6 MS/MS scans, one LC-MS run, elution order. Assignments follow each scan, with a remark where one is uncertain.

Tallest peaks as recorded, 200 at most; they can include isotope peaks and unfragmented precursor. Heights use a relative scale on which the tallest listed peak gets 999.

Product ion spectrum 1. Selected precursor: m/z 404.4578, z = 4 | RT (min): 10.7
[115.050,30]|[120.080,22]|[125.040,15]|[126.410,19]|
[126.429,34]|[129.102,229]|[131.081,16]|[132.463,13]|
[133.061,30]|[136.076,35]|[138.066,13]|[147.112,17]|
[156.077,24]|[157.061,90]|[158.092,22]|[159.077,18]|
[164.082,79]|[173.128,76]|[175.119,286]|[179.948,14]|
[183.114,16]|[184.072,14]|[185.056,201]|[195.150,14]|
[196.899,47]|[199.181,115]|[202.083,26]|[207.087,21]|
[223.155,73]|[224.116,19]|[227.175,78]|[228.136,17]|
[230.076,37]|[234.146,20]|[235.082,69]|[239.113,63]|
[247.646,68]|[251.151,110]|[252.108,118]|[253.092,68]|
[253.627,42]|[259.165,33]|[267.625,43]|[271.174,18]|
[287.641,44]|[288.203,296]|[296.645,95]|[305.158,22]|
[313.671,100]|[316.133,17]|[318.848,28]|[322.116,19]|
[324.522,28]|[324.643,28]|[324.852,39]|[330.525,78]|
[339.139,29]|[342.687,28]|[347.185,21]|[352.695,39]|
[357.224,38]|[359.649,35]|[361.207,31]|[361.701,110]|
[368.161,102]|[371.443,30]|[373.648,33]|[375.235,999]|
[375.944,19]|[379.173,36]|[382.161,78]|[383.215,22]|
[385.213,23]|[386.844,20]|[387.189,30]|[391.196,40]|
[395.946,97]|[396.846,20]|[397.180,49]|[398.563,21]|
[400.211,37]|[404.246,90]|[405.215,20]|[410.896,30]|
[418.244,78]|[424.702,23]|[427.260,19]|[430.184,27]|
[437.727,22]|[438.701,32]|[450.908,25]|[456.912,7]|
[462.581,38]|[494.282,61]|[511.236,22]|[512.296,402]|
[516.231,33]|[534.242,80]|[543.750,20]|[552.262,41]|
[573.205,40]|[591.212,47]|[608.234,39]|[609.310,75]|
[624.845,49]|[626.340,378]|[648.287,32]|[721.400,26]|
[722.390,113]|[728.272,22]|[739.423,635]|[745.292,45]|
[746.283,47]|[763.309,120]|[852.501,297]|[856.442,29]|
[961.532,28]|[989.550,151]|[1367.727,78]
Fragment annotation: 175.12 = y1; 288.20 = y2; 375.24 = y3; 512.30 = y4; 626.34 = y5; 313.67 = y5 2+; 739.42 = y6; 852.50 = y7; 989.55 = y8; 330.53 = y8 3+; 383.22 = y10 3+; 624.85 = y11 2+; 462.58 = y12 3+; 375.94 = y13 4+; 230.08 = b2; 184.07 = b3 2+; 763.31 = b7; 382.16 = b7 2+; 438.70 = b8 2+; 552.26 = b10 2+; 158.09 = y1-NH3; 271.17 = y2-NH3; 357.22 = y3-H2O; 494.28 = y4-H2O; 247.65 = y4-H2O 2+; 609.31 = y5-NH3; 305.16 = y5-NH3 2+; 721.40 = y6-H2O; 722.39 = y6-NH3; 361.21 = y6-H2O 2+; 361.70 = y6-NH3 2+; 418.24 = y7-NH3 2+; 1367.73 = y12-H2O; 608.23 = b6-H2O; 745.29 = b7-H2O; 746.28 = b7-NH3; 373.65 = b7-NH3 2+; 430.18 = b8-NH3 2+; 543.75 = b10-NH3 2+; 202.08 = a2; 339.14 = a3; 131.08 = internal-TG-CO; 159.08 = internal-TG; 199.18 = internal-IL-CO; 223.16 = internal-HI-CO; 224.12 = internal-NH-CO; 227.18 = internal-IL; 228.14 = internal-LN; 239.11 = internal-HT; 251.15 = internal-HI; 252.11 = internal-NH; 253.09 = internal-N[+0.9840]H; 397.18 = internal-HTGT
Candidates, best first:
1. NN[+0.9840]HTGTHILNHSLR (0.60)
2. N[+0.9840]NHTGTHILNHSLR (0.40)

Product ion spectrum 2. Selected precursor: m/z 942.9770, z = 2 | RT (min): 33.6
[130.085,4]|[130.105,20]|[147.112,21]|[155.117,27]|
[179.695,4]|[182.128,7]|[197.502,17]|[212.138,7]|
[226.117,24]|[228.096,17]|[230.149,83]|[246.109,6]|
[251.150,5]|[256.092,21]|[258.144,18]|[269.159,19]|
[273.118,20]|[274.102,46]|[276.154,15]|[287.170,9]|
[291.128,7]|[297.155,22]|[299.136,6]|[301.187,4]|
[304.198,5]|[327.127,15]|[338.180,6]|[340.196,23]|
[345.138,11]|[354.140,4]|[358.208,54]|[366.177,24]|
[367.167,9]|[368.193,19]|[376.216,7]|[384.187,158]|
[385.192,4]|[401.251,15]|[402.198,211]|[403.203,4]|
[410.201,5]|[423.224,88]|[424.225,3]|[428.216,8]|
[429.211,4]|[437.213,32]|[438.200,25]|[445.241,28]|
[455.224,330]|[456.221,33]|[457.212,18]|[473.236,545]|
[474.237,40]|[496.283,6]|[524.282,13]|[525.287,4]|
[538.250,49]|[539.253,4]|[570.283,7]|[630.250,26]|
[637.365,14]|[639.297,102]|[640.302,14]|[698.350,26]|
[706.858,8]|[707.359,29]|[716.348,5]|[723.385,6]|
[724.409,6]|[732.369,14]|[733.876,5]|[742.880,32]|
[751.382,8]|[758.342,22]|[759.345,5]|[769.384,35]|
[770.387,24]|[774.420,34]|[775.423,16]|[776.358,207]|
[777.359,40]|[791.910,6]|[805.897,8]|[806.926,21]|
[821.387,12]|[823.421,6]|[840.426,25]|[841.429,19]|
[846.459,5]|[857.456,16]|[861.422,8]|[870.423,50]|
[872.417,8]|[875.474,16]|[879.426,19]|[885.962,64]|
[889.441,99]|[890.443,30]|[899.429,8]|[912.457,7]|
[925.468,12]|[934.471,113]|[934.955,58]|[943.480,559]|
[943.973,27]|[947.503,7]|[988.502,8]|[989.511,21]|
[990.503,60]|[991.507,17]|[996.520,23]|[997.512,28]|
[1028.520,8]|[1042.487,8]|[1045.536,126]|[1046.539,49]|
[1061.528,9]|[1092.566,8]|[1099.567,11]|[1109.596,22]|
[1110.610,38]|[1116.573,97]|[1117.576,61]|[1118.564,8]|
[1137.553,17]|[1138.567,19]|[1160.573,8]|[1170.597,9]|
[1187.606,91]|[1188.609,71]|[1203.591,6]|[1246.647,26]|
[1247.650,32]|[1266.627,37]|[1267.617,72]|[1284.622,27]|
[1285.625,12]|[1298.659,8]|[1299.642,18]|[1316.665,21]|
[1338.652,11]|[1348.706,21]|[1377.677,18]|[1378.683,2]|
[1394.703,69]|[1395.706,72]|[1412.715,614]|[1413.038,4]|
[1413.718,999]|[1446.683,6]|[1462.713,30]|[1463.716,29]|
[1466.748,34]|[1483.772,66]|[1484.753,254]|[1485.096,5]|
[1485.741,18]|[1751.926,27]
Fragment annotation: 147.11 = y1; 276.15 = y2; 423.22 = y3; 538.25 = y4; 639.30 = y5; 776.36 = y6; 889.44 = y7; 988.50 = y8; 1045.54 = y9; 1116.57 = y10; 1187.61 = y11; 1412.72 = y13; 706.86 = y13 2+; 1483.77 = y14; 274.10 = b3; 402.20 = b4; 473.24 = b5; 570.28 = b6; 698.35 = b7; 769.38 = b8; 840.43 = b9; 996.52 = b11; 1109.60 = b12; 1246.65 = b13; 1462.71 = b15; 130.09 = y1-NH3; 258.14 = y2-H2O; 758.34 = y6-H2O; 872.42 = y7-NH3; 1028.52 = y9-NH3; 1170.60 = y11-NH3; 1298.66 = y12-NH3; 1394.70 = y13-H2O; 1395.71 = y13-NH3; 1466.75 = y14-NH3; 733.88 = y14-NH3 2+; 1751.93 = y17-H2O; 256.09 = b3-H2O; 384.19 = b4-H2O; 455.22 = b5-H2O; 751.38 = b8-H2O; 879.43 = b10-H2O; 1092.57 = b12-NH3; 861.42 = b17-NH3 2+; 246.11 = a3; 445.24 = a5; 934.47 = p-NH3 2+; 212.14 = internal-TK-H2O; 226.12 = internal-PQ; 230.15 = internal-TK; 251.15 = internal-IH; 269.16 = internal-GTK-H2O; 287.17 = internal-GTK; 297.16 = internal-APQ; 301.19 = internal-TKA; 354.14 = internal-HTD; 358.21 = internal-GTKA; 368.19 = internal-APQA; 524.28 = internal-PQAAGV; 385.19 = b4-H2O isotope; 403.20 = b4 isotope; 424.23 = y3 isotope; 474.24 = b5 isotope; 525.29 = internal-PQAAGV isotope; 539.25 = y4 isotope; 640.30 = y5 isotope; 759.35 = y6-H2O isotope; 770.39 = b8 isotope; 777.36 = y6 isotope; 841.43 = b9 isotope; 890.44 = y7 isotope; 1046.54 = y9 isotope; 1117.58 = y10 isotope; 1188.61 = y11 isotope; 1247.65 = b13 isotope; 1413.72 = y13 isotope; 1463.72 = b15 isotope
Candidates, best first:
1. N[+0.9840]GTKAPQAAGVIHTDFEK (0.85)
Precursor mass error: +0.9 ppm

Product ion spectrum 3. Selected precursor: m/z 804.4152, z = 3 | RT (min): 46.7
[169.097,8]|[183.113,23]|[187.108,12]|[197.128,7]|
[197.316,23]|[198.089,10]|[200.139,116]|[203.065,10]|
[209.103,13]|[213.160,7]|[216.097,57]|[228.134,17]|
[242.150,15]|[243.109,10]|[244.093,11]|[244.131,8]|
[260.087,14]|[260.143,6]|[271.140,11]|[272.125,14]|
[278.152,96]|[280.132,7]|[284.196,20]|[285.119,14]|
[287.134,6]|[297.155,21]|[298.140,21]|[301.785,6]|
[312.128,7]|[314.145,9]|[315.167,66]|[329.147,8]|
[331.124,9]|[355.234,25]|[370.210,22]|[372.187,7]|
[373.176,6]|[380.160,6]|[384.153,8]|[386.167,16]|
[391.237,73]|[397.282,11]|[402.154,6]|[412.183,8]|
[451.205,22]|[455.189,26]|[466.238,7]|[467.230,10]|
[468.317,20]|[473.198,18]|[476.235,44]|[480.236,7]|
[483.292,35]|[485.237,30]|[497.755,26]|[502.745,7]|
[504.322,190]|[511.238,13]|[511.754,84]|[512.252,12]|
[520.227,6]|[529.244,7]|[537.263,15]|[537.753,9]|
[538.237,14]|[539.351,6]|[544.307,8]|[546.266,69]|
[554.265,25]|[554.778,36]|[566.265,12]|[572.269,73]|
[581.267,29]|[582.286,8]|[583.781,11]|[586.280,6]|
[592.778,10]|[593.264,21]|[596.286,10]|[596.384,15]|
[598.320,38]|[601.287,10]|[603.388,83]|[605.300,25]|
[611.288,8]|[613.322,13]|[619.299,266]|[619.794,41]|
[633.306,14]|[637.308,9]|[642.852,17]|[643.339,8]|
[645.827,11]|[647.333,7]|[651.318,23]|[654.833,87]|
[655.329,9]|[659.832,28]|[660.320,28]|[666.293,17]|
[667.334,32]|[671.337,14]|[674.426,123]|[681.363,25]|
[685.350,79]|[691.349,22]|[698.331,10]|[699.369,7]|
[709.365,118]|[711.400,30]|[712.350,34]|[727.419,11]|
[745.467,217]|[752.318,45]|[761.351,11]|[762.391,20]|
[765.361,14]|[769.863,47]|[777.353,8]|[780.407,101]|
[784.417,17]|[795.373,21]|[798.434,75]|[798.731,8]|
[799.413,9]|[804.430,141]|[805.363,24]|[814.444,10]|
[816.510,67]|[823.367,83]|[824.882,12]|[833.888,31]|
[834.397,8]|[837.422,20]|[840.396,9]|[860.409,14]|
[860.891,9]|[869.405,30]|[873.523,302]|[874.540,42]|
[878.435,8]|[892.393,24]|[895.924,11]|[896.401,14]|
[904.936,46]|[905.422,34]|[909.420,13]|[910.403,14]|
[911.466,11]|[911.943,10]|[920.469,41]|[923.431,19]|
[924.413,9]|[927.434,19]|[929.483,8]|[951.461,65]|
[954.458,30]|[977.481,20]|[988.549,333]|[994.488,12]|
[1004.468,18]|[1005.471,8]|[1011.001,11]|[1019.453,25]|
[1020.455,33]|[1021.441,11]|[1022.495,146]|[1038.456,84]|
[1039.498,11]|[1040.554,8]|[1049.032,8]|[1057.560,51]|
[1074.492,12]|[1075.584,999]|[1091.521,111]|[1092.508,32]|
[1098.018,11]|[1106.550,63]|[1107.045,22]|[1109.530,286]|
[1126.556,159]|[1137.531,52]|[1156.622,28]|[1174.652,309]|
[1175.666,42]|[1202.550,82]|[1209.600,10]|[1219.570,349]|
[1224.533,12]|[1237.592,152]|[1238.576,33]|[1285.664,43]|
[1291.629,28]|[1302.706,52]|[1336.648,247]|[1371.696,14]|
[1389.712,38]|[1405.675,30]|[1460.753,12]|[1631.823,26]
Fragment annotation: 278.15 = y2; 391.24 = y3; 504.32 = y4; 603.39 = y5; 674.43 = y6; 745.47 = y7; 816.51 = y8; 873.52 = y9; 988.55 = y10; 1075.58 = y11; 1174.65 = y12; 1302.71 = y13; 1631.82 = y17; 920.47 = y19 2+; 1049.03 = y22 2+; 1106.55 = y23 2+; 200.14 = b2; 315.17 = b3; 372.19 = b4; 709.37 = b7; 780.41 = b8; 837.42 = b9; 951.46 = b10; 476.24 = b10 2+; 1022.50 = b11; 511.75 = b11 2+; 1109.53 = b12; 1237.59 = b13; 619.30 = b13 2+; 1336.65 = b14; 712.35 = b15 2+; 769.86 = b16 2+; 833.89 = b18 2+; 869.41 = b19 2+; 904.94 = b20 2+; 954.46 = b21 2+; 1011.00 = b22 2+; 260.14 = y2-H2O; 1057.56 = y11-H2O; 1156.62 = y12-H2O; 1285.66 = y13-NH3; 642.85 = y13-H2O 2+; 643.34 = y13-NH3 2+; 911.47 = y19-H2O 2+; 183.11 = b2-NH3; 297.16 = b3-H2O; 298.14 = b3-NH3; 691.35 = b7-H2O; 762.39 = b8-H2O; 467.23 = b10-H2O 2+; 502.75 = b11-H2O 2+; 1091.52 = b12-H2O; 1092.51 = b12-NH3; 546.27 = b12-H2O 2+; 1219.57 = b13-H2O; 659.83 = b14-H2O 2+; 660.32 = b14-NH3 2+; 1405.68 = b15-H2O; 761.35 = b16-NH3 2+; 824.88 = b18-H2O 2+; 860.41 = b19-H2O 2+; 860.89 = b19-NH3 2+; 895.92 = b20-H2O 2+; 681.36 = a7; 1209.60 = a13; 798.73 = p-NH3 3+; 169.10 = internal-VS-H2O; 187.11 = internal-VS; 198.09 = internal-SQ-H2O; 203.07 = internal-SD; 209.10 = internal-HA; 213.16 = internal-VL; 216.10 = internal-SQ; 228.13 = internal-QV; 242.15 = internal-AAV; 243.11 = internal-AGN; 244.09 = internal-DGA; 244.13 = internal-KD; 260.09 = internal-DGS; 271.14 = internal-GAAA; 284.20 = internal-AVL; 287.13 = internal-ASQ; 314.15 = internal-AGNA; 331.12 = internal-SDGA; 355.23 = internal-AAVL; 397.28 = internal-AVLL; 512.25 = b11 2+ isotope; 834.40 = b18 2+ isotope; 1107.05 = y23 2+ isotope
Candidates, best first:
1. AKDGSIHAGNASQVSDGAAAVLLMK (0.99)
Precursor mass error: -1.5 ppm

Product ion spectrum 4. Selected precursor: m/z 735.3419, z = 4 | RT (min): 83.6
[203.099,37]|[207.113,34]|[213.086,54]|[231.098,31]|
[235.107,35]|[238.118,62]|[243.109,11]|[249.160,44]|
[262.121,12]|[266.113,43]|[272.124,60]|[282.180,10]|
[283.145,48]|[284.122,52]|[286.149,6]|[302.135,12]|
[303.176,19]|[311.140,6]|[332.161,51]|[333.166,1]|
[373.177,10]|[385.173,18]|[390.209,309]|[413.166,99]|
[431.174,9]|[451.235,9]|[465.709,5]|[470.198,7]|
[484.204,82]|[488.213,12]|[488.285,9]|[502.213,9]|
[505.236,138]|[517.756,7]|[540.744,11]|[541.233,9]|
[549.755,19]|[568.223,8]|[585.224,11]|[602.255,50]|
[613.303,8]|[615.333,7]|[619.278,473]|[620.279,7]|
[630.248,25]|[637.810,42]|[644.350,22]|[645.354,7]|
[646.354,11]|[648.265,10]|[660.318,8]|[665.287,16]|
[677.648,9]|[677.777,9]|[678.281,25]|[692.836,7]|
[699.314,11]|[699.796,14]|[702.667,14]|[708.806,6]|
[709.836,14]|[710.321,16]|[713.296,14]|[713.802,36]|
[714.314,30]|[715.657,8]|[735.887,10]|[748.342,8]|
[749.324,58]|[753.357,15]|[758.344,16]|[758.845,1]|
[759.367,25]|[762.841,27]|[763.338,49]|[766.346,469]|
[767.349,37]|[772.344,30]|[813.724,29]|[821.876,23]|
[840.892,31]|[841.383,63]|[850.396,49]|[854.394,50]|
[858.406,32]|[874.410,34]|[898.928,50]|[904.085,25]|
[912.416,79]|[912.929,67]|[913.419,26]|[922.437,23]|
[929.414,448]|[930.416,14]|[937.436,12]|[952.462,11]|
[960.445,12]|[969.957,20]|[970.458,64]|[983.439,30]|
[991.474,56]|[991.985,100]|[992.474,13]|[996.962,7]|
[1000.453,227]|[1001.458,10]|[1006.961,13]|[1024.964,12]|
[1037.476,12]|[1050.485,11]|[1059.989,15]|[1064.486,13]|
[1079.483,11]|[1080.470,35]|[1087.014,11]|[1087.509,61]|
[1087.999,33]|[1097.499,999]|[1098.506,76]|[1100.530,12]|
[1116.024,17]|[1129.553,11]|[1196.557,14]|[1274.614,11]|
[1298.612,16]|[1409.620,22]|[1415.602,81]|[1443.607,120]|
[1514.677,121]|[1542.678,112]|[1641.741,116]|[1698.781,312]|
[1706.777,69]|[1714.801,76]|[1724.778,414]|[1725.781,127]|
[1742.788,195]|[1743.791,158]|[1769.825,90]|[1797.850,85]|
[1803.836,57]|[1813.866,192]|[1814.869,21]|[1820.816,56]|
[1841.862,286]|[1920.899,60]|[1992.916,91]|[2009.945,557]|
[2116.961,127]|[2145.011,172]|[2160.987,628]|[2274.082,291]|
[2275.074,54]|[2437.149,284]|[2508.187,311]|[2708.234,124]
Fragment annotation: nothing assigned
Candidates, best first: no peptide assigned

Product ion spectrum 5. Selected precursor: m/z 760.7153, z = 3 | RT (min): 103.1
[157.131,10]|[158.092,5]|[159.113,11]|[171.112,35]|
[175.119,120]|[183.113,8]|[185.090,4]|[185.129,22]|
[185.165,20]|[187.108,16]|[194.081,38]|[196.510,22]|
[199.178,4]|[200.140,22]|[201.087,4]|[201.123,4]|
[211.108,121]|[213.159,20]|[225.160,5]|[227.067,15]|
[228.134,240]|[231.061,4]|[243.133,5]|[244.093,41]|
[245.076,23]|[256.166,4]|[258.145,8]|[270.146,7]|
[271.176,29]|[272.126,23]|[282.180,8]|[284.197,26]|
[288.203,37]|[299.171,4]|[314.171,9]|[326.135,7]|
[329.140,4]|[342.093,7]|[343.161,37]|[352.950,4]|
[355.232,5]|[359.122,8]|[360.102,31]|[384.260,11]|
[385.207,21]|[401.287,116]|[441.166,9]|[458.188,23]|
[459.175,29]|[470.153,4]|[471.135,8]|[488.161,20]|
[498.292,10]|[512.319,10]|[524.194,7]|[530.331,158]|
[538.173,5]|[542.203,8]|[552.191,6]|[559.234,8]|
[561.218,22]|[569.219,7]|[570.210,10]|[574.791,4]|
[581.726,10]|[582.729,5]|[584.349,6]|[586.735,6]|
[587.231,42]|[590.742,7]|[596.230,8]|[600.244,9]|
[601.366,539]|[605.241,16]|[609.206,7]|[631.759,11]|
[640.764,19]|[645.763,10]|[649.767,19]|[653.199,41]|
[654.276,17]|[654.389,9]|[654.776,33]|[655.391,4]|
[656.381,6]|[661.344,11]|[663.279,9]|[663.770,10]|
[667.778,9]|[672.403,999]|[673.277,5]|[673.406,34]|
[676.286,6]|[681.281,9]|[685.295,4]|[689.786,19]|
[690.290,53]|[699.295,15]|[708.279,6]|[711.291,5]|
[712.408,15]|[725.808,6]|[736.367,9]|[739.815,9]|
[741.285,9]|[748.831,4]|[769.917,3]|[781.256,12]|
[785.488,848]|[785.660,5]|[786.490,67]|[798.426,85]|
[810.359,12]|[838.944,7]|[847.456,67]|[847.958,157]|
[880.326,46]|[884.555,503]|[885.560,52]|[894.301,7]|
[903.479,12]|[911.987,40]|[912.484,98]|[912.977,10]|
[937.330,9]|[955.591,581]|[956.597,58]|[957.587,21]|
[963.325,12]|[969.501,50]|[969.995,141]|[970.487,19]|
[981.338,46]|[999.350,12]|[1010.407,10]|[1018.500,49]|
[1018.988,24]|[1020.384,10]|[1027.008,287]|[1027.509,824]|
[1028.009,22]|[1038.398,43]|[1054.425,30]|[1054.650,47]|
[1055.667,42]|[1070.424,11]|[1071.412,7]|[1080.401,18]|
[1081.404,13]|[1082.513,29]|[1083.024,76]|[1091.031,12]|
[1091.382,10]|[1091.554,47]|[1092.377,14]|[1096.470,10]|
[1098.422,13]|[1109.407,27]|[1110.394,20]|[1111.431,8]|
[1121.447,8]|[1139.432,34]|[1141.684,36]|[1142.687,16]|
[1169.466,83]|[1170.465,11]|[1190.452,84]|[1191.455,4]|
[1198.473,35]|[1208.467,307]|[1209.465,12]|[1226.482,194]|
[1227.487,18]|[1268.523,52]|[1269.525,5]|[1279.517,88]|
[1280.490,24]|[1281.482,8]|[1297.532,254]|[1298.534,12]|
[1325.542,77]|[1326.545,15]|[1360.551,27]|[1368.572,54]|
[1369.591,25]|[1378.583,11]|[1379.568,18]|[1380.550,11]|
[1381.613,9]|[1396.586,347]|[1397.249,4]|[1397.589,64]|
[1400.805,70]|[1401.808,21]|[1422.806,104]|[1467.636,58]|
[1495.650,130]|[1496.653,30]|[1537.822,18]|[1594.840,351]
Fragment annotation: 175.12 = y1; 288.20 = y2; 401.29 = y3; 530.33 = y4; 601.37 = y5; 672.40 = y6; 785.49 = y7; 884.56 = y8; 955.59 = y9; 1054.65 = y10; 1141.68 = y11; 1400.81 = y14; 1537.82 = y15; 1594.84 = y16; 847.46 = y17 2+; 911.99 = y18 2+; 969.50 = y19 2+; 1027.01 = y20 2+; 1091.03 = y21 2+; 228.13 = b2; 343.16 = b3; 458.19 = b4; 587.23 = b5; 880.33 = b8; 1038.40 = b10; 1139.43 = b11; 1226.48 = b12; 1325.54 = b13; 1396.59 = b14; 1495.65 = b15; 158.09 = y1-NH3; 271.18 = y2-NH3; 384.26 = y3-NH3; 512.32 = y4-H2O; 654.39 = y6-H2O; 838.94 = y17-NH3 2+; 1018.50 = y20-NH3 2+; 1082.51 = y21-NH3 2+; 211.11 = b2-NH3; 326.14 = b3-NH3; 441.17 = b4-NH3; 569.22 = b5-H2O; 570.21 = b5-NH3; 1020.38 = b10-H2O; 1121.45 = b11-H2O; 1208.47 = b12-H2O; 1378.58 = b14-H2O; 1379.57 = b14-NH3; 200.14 = a2; 559.23 = a5; 1010.41 = a10; 159.11 = internal-SV-CO; 171.11 = internal-VA; 185.13 = internal-LA; 185.17 = internal-VL-CO; 187.11 = internal-SV; 201.09 = internal-AE; 213.16 = internal-VL; 227.07 = internal-DE-H2O; 231.06 = internal-DD; 243.13 = internal-EL; 244.09 = internal-QD; 245.08 = internal-DE; 256.17 = internal-LAA; 258.15 = internal-SVA; 272.13 = internal-AAE; 284.20 = internal-AVL; 314.17 = internal-AEL; 342.09 = internal-DDE-H2O; 355.23 = internal-AVLA; 359.12 = internal-QDD; 360.10 = internal-DDE; 385.21 = internal-LAAE; 459.18 = internal-DDEV; 488.16 = internal-QDDE; 655.39 = y6-H2O isotope; 673.41 = y6 isotope; 786.49 = y7 isotope; 885.56 = y8 isotope; 956.60 = y9 isotope; 1142.69 = y11 isotope; 1209.47 = b12-H2O isotope; 1227.49 = b12 isotope; 1326.55 = b13 isotope; 1397.59 = b14 isotope; 1401.81 = y14 isotope; 1496.65 = b15 isotope
Candidates, best first:
1. VQDDEVGDGTTSVAVLAAELLR, carrying a sodium ion in place of a proton (+21.982 Da) at an undetermined site (0.90)

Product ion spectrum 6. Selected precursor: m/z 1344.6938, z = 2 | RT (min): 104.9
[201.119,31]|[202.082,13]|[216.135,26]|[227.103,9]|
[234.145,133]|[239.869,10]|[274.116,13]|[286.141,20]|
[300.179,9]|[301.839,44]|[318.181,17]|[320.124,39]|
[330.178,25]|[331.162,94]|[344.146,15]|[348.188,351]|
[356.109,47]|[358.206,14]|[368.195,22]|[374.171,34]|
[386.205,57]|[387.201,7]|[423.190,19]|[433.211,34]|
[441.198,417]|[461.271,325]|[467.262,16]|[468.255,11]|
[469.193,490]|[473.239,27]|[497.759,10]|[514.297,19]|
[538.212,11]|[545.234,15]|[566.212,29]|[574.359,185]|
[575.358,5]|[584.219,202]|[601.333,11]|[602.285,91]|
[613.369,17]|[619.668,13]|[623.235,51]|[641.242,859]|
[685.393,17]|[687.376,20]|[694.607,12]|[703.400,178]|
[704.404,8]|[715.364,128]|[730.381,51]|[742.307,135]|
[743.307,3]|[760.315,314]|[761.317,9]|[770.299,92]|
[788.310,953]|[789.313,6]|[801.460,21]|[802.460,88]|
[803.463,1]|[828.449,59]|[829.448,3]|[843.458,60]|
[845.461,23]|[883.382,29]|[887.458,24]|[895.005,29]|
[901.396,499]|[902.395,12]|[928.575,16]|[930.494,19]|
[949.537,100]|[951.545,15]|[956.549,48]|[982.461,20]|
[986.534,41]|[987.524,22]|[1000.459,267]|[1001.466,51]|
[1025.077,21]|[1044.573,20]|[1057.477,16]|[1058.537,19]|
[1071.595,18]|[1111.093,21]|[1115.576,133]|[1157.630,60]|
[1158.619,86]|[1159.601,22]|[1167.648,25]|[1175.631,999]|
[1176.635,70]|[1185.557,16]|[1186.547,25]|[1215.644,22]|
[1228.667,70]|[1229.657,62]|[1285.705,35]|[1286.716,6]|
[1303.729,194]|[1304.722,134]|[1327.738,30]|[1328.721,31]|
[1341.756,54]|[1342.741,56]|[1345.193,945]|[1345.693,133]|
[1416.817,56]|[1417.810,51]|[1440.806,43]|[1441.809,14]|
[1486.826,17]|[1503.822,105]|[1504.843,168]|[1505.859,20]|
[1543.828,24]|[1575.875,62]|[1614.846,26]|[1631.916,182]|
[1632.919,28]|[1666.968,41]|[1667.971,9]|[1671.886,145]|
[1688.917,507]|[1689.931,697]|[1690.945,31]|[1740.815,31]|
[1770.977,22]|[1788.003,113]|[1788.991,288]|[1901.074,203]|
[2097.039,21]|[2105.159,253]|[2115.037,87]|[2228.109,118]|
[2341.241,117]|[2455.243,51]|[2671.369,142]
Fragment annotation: 234.15 = y2; 348.19 = y3; 461.27 = y4; 574.36 = y5; 703.40 = y6; 802.46 = y7; 949.54 = y8; 1175.63 = y10; 1303.73 = y11; 1416.82 = y12; 1631.92 = y15; 1688.92 = y16; 1788.00 = y17; 1901.07 = y18; 2105.16 = y20; 356.11 = b3; 469.19 = b4; 584.22 = b5; 641.24 = b6; 788.31 = b7; 901.40 = b8; 1000.46 = b9; 1057.48 = b10; 2115.04 = b20; 2228.11 = b21; 2455.24 = b23; 216.14 = y2-H2O; 330.18 = y3-H2O; 331.16 = y3-NH3; 685.39 = y6-H2O; 1157.63 = y10-H2O; 1285.71 = y11-H2O; 1486.83 = y13-NH3; 1671.89 = y16-NH3; 1770.98 = y17-NH3; 1044.57 = y20-NH3 2+; 1215.64 = y23-H2O 2+; 566.21 = b5-H2O; 623.24 = b6-H2O; 770.30 = b7-H2O; 883.38 = b8-H2O; 982.46 = b9-H2O; 2097.04 = b20-H2O; 441.20 = a4; 760.32 = a7; 202.08 = internal-NS; 227.10 = internal-PE; 286.14 = internal-IDG; 318.18 = internal-GFL; 320.12 = internal-DGF; 344.15 = internal-DID; 374.17 = internal-PEF; 433.21 = internal-IDGF; 473.24 = internal-PEFV; 602.29 = internal-PEFVE; 715.36 = internal-PEFVEI; 575.36 = y5 isotope; 704.40 = y6 isotope; 761.32 = a7 isotope; 789.31 = b7 isotope; 803.46 = y7 isotope; 902.40 = b8 isotope; 1001.47 = b9 isotope; 1176.64 = y10 isotope; 1286.72 = y11-H2O isotope; 1304.72 = y11 isotope; 1417.81 = y12 isotope; 1632.92 = y15 isotope; 1689.93 = y16 isotope; 1690.95 = y16 2nd isotope
Candidates, best first:
1. [-18.0106]-EEDIDGFLVGGASLKPEFVEIINSK (0.75)

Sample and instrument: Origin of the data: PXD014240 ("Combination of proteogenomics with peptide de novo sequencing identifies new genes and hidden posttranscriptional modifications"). The origin of the sample is Sordaria macrospora. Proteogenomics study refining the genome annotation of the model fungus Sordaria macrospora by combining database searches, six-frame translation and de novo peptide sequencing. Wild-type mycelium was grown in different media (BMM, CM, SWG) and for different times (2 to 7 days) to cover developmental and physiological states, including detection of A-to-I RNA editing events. Sample details: strain: R19027 (wild type); genotype: wild type; genome: PRJNA391581; material: mycelium; time: 7 days; medium: BMM liquid medium; method: trypsin digestion, pH 8. Proteins were cut into peptides with trypsin.